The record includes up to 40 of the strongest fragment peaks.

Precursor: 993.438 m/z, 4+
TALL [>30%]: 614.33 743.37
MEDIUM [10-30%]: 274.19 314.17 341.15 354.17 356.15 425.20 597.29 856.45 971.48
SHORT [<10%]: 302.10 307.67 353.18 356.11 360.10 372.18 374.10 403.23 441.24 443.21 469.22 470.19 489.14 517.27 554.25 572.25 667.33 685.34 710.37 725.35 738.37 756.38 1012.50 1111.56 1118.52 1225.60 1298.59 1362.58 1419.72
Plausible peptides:
1. EELAELAQQVNPEEIQLGEDEDEDEM(ox)DLEPNEVR (confidence 0.99)
Molecular formula: C163H256N42O71S; Calculated mass: 3969.7433 Da; Matched intensity: 93%; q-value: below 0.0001; Measured neutral mass: 3969.723 Da; Order taken from the database: E1-L3, P12-E23, D24-E25, V33-R34
Interpreted peaks:
274.19  y2
302.10  internal GED
307.67  y5^2
314.17  internal ELA
341.15  internal NPE
354.17  b3-H2O
356.15  internal PEE
360.10  internal DED
372.18  b3
403.23  y3
425.20  b4-H2O
441.24  internal LAQQ
443.21  b4
470.19  internal NPEE
517.27  y4
554.25  b5-H2O
572.25  b5
597.29  y5-NH3
614.33  y5
667.33  b6-H2O
685.34  b6
710.37  internal PEEIQL
725.35  y6-H2O
738.37  b7-H2O
743.37  y6
756.38  b7
856.45  y7
971.48  y8
1012.50  b9
1111.56  b10
1118.52  y9
1225.60  b11
1362.58  y11

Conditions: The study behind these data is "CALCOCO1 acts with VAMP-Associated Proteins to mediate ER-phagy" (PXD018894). The sample was sourced from Homo sapiens. Proteins were subjected to digestion with trypsin. Spectra from Q Exactive, fragmentation method HCD.